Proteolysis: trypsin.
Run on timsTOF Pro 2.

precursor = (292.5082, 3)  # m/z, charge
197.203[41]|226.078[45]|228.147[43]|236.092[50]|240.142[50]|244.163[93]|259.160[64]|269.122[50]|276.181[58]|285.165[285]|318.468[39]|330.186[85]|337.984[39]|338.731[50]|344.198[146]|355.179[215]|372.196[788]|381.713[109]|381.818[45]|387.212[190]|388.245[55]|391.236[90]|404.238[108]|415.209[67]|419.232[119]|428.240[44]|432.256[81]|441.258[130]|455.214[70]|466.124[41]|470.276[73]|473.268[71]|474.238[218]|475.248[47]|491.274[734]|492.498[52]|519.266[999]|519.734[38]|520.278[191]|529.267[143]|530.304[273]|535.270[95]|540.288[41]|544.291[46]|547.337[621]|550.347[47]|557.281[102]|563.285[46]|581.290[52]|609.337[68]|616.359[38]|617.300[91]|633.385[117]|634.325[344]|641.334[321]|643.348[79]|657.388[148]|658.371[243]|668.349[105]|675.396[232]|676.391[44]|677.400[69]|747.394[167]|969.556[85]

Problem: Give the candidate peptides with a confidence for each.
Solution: LSQRFPK, very high

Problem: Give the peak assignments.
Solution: 244.163 y(2), 391.236 y(3), 547.337 y(4), 675.396 y(5), 381.713 y(6)++, 530.304 y(4)-NH3, 658.371 y(5)-NH3

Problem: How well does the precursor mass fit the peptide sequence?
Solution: The error is +0.3 ppm relative to the theoretical m/z of 292.5081.

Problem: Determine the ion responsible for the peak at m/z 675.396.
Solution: m/z 675.396 is labelled y(5), which refers to the last 5 residues (QRFPK), charge 1+.